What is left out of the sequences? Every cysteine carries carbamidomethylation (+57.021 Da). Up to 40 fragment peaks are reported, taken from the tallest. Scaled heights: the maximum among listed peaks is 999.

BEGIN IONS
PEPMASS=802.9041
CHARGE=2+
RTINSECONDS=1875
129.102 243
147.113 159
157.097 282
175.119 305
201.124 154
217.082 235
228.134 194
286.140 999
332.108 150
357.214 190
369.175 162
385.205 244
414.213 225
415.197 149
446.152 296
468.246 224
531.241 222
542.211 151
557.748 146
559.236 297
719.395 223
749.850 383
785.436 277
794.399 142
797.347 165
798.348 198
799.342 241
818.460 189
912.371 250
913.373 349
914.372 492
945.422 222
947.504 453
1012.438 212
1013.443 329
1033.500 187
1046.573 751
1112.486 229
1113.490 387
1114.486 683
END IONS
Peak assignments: {"147.113": "y1 +K", "719.395": "y6", "818.460": "y7 +V", "947.504": "y8 +E", "1046.573": "y9 +V", "217.082": "b2 +SE", "332.108": "b3 +D", "446.152": "b4 +N", "559.236": "b5 +I", "129.102": "y1-H2O", "542.211": "b5-NH3", "531.241": "a5", "794.399": "prec-NH3++", "357.214": "internal DLK"}
Matches:
  SEDNIVEVSEDLKK | 99%
Modified residues: none
Molecular formula: C67H113N17O28
Calculated monoisotopic mass: 1603.7941 Da
Bond coverage: 8 of 13
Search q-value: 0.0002
Taxon: Psylliodes chrysocephalus
Measured neutral mass: 1603.794 Da
Order not fixed by the main ion series: S1-E2, S9-K13

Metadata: Origin (species): Psylliodes chrysocephalus. The sample: material: whole body, adult females (pool of 4). The protein sample was treated with trypsin for digestion. Instrument = Q Exactive; fragmentation = HCD.